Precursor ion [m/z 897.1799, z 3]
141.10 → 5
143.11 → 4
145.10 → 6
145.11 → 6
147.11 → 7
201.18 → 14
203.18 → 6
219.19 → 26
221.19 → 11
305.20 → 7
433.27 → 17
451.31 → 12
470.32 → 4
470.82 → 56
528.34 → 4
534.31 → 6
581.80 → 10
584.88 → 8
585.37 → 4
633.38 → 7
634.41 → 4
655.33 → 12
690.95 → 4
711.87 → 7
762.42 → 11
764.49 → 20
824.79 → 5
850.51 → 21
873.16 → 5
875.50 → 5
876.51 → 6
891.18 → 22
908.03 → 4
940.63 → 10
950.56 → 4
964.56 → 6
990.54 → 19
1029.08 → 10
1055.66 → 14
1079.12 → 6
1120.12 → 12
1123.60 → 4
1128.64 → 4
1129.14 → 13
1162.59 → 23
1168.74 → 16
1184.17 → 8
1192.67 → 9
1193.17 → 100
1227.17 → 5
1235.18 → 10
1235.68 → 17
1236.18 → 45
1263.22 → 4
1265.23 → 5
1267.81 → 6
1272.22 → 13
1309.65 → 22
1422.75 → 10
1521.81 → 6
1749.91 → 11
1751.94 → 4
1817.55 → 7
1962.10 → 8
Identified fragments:
* 451.31 = y1
* 940.63 = y3
* 470.82 = y3(2+)
* 1055.66 = y4
* 528.34 = y4(2+)
* 1168.74 = y5
* 584.88 = y5(2+)
* 1267.81 = y6
* 634.41 = y6(2+)
* 690.95 = y7(2+)
* 764.49 = y8(2+)
* 850.51 = y10(2+)
* 908.03 = y11(2+)
* 964.56 = y12(2+)
* 1029.08 = y13(2+)
* 1129.14 = y15(2+)
* 433.27 = b1
* 534.31 = b2
* 633.38 = b3
* 762.42 = b4
* 875.50 = b5
* 990.54 = b6
* 1162.59 = b8
* 1309.65 = b9
* 1422.75 = b10
* 1521.81 = b11
* 1749.91 = b13
* 1120.12 = b15(2+)
* 891.18 = precursor-H2O(3+)
* 585.37 = y5(2+) iso1
* 876.51 = b5 iso1
Matches:
- (+304.21)-QTVEIDGDFLVLDGK(+304.21)K(+304.21)	99%
Mods: an iTRAQ 8-plex tag on the N-terminus, an iTRAQ 8-plex tag on K15 and an iTRAQ 8-plex tag on K16 | Precursor mass error: -10.7 ppm | Bond coverage: 13 of 15

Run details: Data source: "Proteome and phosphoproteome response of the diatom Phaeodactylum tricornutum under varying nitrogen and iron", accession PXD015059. Sample origin: Phaeodactylum tricornutum. Experimental condition: material: cells; fraction: fraction 4. Source instrument: LTQ Orbitrap Velos.